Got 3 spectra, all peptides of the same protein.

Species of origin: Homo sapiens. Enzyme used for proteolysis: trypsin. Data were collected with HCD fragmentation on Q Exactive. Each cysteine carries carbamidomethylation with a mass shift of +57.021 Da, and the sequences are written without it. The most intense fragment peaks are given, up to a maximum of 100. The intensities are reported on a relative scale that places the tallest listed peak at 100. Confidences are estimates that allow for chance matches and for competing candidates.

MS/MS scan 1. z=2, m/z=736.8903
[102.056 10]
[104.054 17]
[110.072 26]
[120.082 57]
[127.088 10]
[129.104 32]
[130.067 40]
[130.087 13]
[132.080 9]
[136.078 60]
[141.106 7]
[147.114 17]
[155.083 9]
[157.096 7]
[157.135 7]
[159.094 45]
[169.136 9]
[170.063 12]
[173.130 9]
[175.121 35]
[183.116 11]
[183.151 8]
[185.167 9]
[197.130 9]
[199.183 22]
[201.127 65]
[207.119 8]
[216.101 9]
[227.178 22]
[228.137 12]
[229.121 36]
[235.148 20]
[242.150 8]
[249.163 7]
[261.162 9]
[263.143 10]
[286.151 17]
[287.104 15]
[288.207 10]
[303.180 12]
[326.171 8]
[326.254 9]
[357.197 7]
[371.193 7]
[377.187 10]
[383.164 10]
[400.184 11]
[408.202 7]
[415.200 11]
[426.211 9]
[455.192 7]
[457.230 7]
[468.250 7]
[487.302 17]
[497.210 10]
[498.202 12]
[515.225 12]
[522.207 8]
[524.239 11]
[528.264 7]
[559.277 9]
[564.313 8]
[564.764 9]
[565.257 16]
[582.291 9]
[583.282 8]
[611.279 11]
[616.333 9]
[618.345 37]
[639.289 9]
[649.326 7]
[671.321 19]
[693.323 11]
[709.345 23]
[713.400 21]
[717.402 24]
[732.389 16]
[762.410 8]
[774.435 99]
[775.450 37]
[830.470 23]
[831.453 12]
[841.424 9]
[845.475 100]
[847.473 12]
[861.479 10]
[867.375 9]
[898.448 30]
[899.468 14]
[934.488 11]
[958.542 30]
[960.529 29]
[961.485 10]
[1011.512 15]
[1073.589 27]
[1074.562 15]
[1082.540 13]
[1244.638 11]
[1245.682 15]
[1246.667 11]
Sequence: DLGNDLAGVMALQR
Confidence in the match: 0.99
Labelled peaks:
imm. M	104.054
y1	175.121
a2	201.127
internal AGV	228.137
b2	229.121
internal LAG	242.150
y2-NH3	286.151
y2	303.180
b4-NH3	383.164
b4	400.184
y4	487.302
b5-H2O	497.210
b6-NH3	611.279
y5	618.345
y6	717.402
y7	774.435
y8	845.475
y10	1073.589
y12	1244.638

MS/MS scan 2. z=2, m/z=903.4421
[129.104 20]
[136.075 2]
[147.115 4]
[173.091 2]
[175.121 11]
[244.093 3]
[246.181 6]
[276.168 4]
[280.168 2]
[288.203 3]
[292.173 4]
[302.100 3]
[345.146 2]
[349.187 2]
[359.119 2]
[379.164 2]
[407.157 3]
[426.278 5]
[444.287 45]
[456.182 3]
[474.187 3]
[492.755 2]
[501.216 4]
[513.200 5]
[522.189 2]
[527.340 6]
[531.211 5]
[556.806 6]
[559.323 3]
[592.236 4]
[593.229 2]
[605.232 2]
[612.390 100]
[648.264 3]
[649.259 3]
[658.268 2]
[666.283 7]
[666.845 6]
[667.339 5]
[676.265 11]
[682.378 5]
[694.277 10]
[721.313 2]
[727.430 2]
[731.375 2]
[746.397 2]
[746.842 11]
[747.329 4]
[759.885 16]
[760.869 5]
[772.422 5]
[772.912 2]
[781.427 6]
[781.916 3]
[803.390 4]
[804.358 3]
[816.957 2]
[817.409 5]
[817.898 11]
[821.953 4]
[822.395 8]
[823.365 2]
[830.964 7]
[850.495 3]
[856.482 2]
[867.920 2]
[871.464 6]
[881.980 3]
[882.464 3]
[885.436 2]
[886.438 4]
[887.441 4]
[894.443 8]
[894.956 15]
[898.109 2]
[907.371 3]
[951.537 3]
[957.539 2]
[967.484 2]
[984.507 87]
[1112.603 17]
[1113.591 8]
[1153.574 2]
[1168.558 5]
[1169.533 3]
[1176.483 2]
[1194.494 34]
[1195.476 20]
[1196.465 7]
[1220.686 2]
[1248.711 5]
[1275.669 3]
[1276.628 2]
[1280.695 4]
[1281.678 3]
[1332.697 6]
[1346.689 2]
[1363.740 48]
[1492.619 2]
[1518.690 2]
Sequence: ATDGEGYKPCDPQVIR
Confidence in the match: 0.99
Labelled peaks:
imm. Y	136.075
b2	173.091
y1	175.121
y2	288.203
internal DGE	302.100
b4	345.146
b5-H2O	456.182
b5	474.187
y8 2+	492.755
internal KPCD	501.216
b6-H2O	513.200
b6	531.211
y9 2+	556.806
y5	612.390
a7	666.283
y11 2+	666.845
b7-H2O	676.265
b7	694.277
y6	727.430
y12 2+	731.375
y13 2+	759.885
b8-H2O	804.358
y14 2+	817.409
y15 2+	867.920
y7	887.441
precursor-H2O 2+	894.443
y8-NH3	967.484
y8	984.507
y9	1112.603
b11-H2O	1176.483
b11	1194.494
y10	1275.669
y11	1332.697
b14	1518.690

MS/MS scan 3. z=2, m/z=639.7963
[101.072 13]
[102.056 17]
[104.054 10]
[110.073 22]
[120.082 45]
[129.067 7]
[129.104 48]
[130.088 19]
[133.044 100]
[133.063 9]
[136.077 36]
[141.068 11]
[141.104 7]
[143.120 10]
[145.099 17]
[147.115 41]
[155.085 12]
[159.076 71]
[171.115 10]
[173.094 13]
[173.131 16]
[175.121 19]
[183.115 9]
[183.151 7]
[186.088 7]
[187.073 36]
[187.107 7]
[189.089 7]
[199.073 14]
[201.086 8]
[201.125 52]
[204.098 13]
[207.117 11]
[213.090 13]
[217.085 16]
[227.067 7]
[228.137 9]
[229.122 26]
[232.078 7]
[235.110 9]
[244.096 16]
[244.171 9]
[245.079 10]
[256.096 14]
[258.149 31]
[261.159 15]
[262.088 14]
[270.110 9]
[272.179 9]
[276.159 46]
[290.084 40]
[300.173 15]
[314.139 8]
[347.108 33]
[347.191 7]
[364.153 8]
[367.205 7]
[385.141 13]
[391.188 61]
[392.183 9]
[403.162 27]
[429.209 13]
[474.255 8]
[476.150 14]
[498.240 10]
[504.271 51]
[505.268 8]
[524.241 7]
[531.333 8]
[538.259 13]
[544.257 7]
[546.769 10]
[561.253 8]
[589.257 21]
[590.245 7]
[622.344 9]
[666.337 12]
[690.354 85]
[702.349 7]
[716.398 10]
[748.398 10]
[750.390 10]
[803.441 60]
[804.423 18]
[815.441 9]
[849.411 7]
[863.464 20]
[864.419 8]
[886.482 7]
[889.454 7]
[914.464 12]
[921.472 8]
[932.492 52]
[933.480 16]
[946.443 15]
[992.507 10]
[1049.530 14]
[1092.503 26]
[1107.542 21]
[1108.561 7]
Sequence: DACELWIDEK
Confidence in the match: 0.99
Labelled peaks:
imm. E	102.056
y1-H2O	129.104
y1-NH3	130.088
imm. C(cam)	133.044
y1	147.115
a2	159.076
b2	187.073
y2-H2O	258.149
y2	276.159
b3	347.108
y3	391.188
b4	476.150
y4	504.271
y5	690.354
y6	803.441
y7	932.492

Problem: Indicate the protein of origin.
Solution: Spectrin beta chain, non-erythrocytic 1 (SPTBN1, Q01082).